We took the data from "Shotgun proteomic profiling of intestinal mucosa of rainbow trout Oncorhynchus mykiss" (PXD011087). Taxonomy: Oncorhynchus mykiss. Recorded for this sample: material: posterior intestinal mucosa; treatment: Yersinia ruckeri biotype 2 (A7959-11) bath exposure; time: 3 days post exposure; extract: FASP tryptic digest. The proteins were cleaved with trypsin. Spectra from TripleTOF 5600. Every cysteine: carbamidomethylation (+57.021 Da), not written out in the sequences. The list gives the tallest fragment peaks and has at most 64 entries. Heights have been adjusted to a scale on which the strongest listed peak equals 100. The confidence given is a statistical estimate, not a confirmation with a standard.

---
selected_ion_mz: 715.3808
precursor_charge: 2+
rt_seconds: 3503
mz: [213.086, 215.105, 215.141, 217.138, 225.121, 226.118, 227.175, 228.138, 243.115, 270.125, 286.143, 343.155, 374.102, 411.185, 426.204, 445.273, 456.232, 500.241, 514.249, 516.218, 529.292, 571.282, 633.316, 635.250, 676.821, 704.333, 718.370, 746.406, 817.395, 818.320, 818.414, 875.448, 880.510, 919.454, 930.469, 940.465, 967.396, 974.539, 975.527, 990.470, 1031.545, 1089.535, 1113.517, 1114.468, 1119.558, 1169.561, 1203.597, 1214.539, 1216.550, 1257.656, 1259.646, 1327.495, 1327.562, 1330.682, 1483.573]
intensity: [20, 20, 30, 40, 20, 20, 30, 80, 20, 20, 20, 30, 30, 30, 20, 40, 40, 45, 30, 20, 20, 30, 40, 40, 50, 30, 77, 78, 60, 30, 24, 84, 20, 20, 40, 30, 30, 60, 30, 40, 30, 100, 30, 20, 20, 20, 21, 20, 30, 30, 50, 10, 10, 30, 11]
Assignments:
228.138 → b3
633.316 → y5
746.406 → y6
875.448 → y7
1089.535 → y9
1259.646 → y11
1330.682 → y12
Best match: VAGLDVELTVEER - 95%
Mods: none
Bonds covered: 7 of 12
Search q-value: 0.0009
Measured neutral mass: 1428.747 Da